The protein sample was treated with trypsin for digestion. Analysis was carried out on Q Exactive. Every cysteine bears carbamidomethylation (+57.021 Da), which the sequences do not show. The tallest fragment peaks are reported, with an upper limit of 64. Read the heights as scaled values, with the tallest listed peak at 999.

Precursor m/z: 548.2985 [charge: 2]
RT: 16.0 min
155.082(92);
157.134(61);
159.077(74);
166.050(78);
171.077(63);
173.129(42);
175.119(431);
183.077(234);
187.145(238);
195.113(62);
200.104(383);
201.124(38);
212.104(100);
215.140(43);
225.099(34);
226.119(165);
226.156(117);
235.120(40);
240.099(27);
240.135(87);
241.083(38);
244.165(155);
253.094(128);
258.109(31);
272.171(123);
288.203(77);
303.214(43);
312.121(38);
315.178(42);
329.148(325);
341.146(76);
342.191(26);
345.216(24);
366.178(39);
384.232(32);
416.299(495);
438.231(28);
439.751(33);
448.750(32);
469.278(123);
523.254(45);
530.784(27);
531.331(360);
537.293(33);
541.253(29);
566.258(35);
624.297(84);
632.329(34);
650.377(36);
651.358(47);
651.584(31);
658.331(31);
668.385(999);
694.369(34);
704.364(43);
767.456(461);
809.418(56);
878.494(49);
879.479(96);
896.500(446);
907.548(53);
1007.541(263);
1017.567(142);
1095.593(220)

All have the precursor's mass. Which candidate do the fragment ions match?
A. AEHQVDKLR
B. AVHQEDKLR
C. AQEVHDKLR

The answer is AQEVHDKLR, option C. The b and y ions that match come to 4 for A, 4 for B and 11 for C.

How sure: firm, 99%
Assignments: 668.39: y5; 416.30: y3; 767.46: y6; 896.50: y7; 175.12: y1; 200.10: b2; 531.33: y4; 329.15: b3; 183.08: b2-NH3; 1095.59: precursor; 253.09: internal HD; 879.48: y7-NH3; 288.20: y2; 878.49: y7-H2O; 651.36: y5-NH3; 366.18: internal EVH; 312.12: b3-NH3; 650.38: y5-H2O; 225.10: internal HD-CO; 439.75: y7-H2O++; 384.23: y6++; 448.75: y7++; 258.11: internal QE; 240.10: internal QE-H2O